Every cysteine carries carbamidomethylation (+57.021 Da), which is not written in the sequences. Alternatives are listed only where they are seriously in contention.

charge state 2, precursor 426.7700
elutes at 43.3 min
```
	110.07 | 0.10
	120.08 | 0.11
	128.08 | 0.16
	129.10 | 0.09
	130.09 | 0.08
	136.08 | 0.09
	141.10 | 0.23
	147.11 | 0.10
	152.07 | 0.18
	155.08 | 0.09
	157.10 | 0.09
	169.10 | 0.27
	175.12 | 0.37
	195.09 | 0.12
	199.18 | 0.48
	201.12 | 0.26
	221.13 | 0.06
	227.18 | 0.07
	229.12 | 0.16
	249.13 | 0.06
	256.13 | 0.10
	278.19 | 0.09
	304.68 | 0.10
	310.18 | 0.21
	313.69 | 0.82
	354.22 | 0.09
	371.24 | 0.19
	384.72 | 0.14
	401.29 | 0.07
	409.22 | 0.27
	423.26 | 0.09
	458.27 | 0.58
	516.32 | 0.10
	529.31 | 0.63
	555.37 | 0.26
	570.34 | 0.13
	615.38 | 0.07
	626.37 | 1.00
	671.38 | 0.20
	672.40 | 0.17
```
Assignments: 175.12 (y1); 371.24 (y3); 458.27 (y4); 529.31 (y5); 626.37 (y6); 313.69 (y6²⁺); 227.18 (b2); 354.22 (y3-NH3); 221.13 (y4-NH3²⁺); 304.68 (y6-H2O²⁺); 199.18 (a2); 141.10 (PA-CO internal); 169.10 (PA internal); 256.13 (PAS internal)
Possible sequences:
1) LLPASPVR (strong, 90%)
Molecular formula: C39H69N11O10
Calculated monoisotopic mass: 851.5229 Da
Protein: PPP2R1A-PPP2R2A-interacting phosphatase regulator 1 (PABIR1, Q96E09)
Residues: 72-79
Protein's organism: Homo sapiens
Residues the ladder does not order: P6-V7

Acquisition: Sample: Homo sapiens. Fragmentation | HCD.